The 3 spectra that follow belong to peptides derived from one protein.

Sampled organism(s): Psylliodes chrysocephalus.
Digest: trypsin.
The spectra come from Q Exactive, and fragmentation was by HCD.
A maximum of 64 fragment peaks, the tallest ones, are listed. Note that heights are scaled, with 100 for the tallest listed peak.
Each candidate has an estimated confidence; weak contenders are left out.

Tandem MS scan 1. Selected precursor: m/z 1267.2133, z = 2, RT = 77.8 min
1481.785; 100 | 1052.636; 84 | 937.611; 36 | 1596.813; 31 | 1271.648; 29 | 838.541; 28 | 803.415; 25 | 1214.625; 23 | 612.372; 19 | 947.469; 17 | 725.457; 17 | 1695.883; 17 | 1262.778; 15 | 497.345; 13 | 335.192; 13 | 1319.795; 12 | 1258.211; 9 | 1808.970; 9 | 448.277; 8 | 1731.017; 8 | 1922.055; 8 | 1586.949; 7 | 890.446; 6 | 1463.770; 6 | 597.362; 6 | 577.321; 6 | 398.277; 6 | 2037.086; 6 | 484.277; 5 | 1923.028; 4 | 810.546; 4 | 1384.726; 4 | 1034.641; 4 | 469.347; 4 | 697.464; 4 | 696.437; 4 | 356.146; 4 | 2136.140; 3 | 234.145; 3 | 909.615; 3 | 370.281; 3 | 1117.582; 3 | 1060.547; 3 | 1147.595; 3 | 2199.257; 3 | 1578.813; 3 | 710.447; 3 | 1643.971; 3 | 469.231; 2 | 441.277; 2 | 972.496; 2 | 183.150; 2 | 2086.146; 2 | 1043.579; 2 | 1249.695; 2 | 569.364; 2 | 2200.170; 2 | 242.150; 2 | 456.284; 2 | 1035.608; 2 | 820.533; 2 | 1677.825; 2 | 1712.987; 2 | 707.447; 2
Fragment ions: 234.145 y2, 335.192 y3, 356.146 internal-PEE, 370.281 a4, 398.277 b4, 448.277 y4, 469.231 internal-PEEI, 469.347 a5, 497.345 b5, 577.321 y5, 612.372 b6, 697.464 a7, 707.447 b7-H2O, 725.457 b7, 803.415 y7, 810.546 a8, 820.533 b8-H2O, 838.541 b8, 890.446 y8, 909.615 a9, 937.611 b9, 947.469 y9, 1035.608 b10-NH3, 1043.579 b21^2, 1052.636 b10, 1060.547 y10, 1117.582 y11, 1214.625 y12, 1258.211 precursor-H2O^2, 1262.778 b12, 1271.648 y13, 1319.795 b13, 1384.726 y14, 1463.770 y15-H2O, 1481.785 y15, 1578.813 y16-H2O, 1586.949 b16, 1596.813 y16, 1643.971 b17, 1695.883 y17, 1712.987 b18-H2O, 1731.017 b18, 1808.970 y18, 1922.055 y19, 2037.086 y20, 2086.146 b21, 2136.140 y21
Possible peptides:
1. KLGVVDLLVDPLGPGLGSPEEITSK [99%]

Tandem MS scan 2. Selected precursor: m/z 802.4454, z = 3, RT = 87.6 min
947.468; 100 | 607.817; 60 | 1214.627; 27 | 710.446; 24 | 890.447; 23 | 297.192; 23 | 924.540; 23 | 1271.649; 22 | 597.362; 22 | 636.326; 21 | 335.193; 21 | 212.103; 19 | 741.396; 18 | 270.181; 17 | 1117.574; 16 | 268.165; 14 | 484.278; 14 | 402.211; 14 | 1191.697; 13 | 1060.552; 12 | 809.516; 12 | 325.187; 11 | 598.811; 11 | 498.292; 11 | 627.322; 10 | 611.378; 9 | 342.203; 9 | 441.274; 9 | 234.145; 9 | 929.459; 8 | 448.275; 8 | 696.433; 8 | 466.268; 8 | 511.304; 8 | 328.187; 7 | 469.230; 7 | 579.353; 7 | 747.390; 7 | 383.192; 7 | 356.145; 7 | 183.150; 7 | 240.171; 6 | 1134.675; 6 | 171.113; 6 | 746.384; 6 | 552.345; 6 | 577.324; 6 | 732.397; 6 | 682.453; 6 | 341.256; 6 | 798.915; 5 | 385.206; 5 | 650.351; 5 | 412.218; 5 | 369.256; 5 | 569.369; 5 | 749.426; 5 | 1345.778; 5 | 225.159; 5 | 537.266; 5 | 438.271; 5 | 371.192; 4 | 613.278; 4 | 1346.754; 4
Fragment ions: 171.113 b2, 212.103 internal-GPG, 234.145 y2, 268.165 internal-PLG, 270.181 b3, 325.187 internal-LGPG, 328.187 internal-VDL, 335.193 y3, 342.203 internal-DLL, 356.145 internal-PEE, 371.192 internal-GVVD, 383.192 internal-DPLG, 402.211 y7^2, 412.218 internal-PGLGS, 441.274 internal-VDLL, 448.275 y4, 466.268 b5-H2O, 469.230 internal-PEEI, 484.278 b5, 569.369 a6, 577.324 y5, 579.353 b6-H2O, 597.362 b6, 598.811 y12-H2O^2, 607.817 y12^2, 627.322 y13-H2O^2, 636.326 y13^2, 682.453 a7, 710.446 b7, 732.397 y15-H2O^2, 741.396 y15^2, 798.915 y16^2, 809.516 b8, 890.447 y8, 924.540 b9, 929.459 y9-H2O, 947.468 y9, 1060.552 y10, 1117.574 y11, 1134.675 b11, 1191.697 b12, 1214.627 y12, 1271.649 y13, 1345.778 b14
Possible peptides:
1. LGVVDLLVDPLGPGLGSPEEITSK [99%]

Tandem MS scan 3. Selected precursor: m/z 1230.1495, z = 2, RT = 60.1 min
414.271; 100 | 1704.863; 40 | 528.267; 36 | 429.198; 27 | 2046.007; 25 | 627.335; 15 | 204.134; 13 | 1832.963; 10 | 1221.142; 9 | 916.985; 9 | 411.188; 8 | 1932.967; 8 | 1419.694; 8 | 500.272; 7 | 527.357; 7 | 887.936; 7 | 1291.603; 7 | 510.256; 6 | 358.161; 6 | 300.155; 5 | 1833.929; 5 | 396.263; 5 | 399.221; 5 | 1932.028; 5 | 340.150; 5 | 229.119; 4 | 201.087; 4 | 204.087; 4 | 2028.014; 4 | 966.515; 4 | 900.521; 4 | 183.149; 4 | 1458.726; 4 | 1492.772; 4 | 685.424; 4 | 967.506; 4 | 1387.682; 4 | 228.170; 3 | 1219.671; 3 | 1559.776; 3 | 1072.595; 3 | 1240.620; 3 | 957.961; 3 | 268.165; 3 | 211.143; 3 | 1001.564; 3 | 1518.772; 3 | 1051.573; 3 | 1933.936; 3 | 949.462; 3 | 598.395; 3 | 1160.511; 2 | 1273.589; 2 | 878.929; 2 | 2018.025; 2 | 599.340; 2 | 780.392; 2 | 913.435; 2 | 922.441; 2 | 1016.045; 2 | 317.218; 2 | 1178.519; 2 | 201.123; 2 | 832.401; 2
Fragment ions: 183.149 internal-IP-CO, 201.087 internal-EA, 201.123 a2, 204.134 y2, 211.143 internal-IP, 228.170 internal-VK, 229.119 b2, 268.165 internal-PIG, 300.155 internal-VEA, 317.218 y3, 340.150 b3-H2O, 358.161 b3, 396.263 y4-H2O, 399.221 internal-VEAV, 411.188 b4-H2O, 414.271 y4, 429.198 b4, 500.272 a5, 510.256 b5-H2O, 527.357 y5, 528.267 b5, 598.395 y6, 599.340 a6, 627.335 b6, 685.424 y7, 780.392 b14^2, 878.929 b16-H2O^2, 887.936 b16^2, 900.521 y9, 916.985 y17^2, 922.441 b17-H2O^2, 957.961 b18-H2O^2, 966.515 y18^2, 967.506 b9, 1001.564 y10, 1016.045 y19^2, 1051.573 y20^2, 1072.595 y11, 1219.671 y12, 1221.142 precursor-H2O^2, 1240.620 b11, 1387.682 b12, 1458.726 b13, 1492.772 y14, 1559.776 b14, 1704.863 y16, 1832.963 y17, 1932.028 y18, 2018.025 a19, 2028.014 b19-H2O, 2046.007 b19
Possible peptides:
1. EVEAVVKPDC[+57.0215]IFATNTSAIPIGK [99%]

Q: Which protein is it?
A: Trifunctional enzyme subunit alpha, mitochondrial (PSYICH_LOCUS4018, A0A9P0CMP8).

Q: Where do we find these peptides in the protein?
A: KLGVVDLLVDPLGPGLGSPEEITSK (209-233), LGVVDLLVDPLGPGLGSPEEITSK (210-233), EVEAVVKPDCIFATNTSAIPIGK (456-478).

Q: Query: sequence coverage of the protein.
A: The sequence coverage is 48 of 758 residues, equal to 6%.